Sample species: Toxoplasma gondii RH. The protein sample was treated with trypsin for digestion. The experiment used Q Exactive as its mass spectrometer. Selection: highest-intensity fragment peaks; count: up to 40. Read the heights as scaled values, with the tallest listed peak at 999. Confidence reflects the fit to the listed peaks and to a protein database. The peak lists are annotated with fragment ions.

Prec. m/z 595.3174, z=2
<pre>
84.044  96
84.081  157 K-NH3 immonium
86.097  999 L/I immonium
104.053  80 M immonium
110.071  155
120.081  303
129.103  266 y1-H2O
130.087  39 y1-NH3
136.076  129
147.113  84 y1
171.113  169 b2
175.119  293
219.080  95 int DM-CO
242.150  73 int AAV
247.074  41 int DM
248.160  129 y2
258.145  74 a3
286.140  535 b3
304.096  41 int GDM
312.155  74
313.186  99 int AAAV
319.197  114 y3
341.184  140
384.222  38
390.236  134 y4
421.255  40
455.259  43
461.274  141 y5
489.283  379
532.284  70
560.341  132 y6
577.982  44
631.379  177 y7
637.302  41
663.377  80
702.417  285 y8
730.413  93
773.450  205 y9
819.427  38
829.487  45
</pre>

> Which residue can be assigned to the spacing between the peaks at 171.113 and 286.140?
The gap is 115.027, which matches aspartate (D), residue mass 115.027.

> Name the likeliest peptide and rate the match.
LGDMAAAVAAATK - very strong, 99%

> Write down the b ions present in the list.
b2 and b3.